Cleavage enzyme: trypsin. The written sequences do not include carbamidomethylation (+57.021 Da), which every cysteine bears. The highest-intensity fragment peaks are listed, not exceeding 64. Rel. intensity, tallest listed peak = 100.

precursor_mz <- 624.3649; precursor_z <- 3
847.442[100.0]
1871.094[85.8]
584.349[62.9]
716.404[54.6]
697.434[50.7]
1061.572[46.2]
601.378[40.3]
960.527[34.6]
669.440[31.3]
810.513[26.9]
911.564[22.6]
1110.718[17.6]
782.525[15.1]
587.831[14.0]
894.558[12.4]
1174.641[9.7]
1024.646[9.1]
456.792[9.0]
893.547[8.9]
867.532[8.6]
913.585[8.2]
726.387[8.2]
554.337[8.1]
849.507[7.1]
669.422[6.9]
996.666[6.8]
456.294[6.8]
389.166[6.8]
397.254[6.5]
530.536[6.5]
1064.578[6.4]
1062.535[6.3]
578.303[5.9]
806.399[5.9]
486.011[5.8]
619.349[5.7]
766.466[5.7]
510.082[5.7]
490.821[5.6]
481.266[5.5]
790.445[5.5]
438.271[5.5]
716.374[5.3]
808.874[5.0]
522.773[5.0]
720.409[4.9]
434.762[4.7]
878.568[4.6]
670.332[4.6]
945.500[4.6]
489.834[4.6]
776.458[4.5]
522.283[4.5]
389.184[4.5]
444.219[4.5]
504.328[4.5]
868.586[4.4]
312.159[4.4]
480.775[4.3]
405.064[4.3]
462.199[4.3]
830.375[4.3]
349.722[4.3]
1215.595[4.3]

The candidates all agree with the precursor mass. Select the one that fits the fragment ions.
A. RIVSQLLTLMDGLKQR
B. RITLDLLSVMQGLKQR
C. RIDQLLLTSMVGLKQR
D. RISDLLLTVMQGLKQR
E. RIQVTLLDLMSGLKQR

RIVSQLLTLMDGLKQR (A).

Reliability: 0.99
Peak identities:
  847.442 y7
  1871.094 p
  584.349 b5
  716.404 y6
  697.434 b6
  1061.572 y9
  601.378 y5
  960.527 y8
  669.440 a6
  810.513 b7
  911.564 b8
  782.525 a7
  587.831 y10 2+
  1024.646 b9
  893.547 b8-H2O
  456.294 b4
  522.773 y9-NH3 2+
  522.283 y9-H2O 2+